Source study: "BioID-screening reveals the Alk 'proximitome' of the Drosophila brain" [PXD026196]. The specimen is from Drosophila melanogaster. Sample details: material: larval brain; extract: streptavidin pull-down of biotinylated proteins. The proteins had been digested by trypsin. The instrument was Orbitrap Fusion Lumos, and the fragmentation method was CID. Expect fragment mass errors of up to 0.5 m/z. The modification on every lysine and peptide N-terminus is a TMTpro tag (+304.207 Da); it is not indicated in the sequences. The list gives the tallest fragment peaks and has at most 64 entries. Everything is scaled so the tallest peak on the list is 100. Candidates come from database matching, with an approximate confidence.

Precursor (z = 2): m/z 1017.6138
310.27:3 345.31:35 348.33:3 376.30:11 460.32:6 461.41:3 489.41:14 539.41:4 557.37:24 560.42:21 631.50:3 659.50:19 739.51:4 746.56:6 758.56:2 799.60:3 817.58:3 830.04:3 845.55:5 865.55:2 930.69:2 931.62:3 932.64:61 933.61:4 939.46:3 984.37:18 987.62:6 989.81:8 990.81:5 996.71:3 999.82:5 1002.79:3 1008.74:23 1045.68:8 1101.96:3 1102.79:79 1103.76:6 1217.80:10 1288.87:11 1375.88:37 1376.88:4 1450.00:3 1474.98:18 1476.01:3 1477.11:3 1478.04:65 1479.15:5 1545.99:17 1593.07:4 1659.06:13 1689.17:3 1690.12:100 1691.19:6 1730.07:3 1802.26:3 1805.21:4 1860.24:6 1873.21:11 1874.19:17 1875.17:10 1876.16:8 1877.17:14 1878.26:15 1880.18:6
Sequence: ALAVSADLKPN[+0.9840]GIR [0.99]
Calculated mass: 2033.2130 Da | Mass error: +0.0 ppm | Share of listed intensity explained: 81% | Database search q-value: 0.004 | Neutral mass: 2033.213 Da | Order taken from the database: G12-I13
Ion assignments:
345.31,y3
348.33,a1
376.30,b1
460.32,y4
489.41,b2
539.41,y5-H2O
557.37,y5
560.42,b3
631.50,a4
659.50,b4
739.51,b9^2+
746.56,b5
799.60,b6-H2O
817.58,b6
830.04,y13^2+
845.55,b11^2+
930.69,b13^2+
932.64,b7
933.61,b7 iso1
989.81,y6
990.81,y6 iso1
1008.74,prec-H2O^2+
1045.68,b8
1102.79,y7
1103.76,y7 iso1
1217.80,y8
1288.87,y9
1375.88,y10
1376.88,y10 iso1
1450.00,a9
1474.98,y11
1476.01,y11 iso1
1478.04,b9
1479.15,b9 iso1
1545.99,y12
1659.06,y13
1690.12,b11
1691.19,b11 iso1
1730.07,b12-NH3
1860.24,b13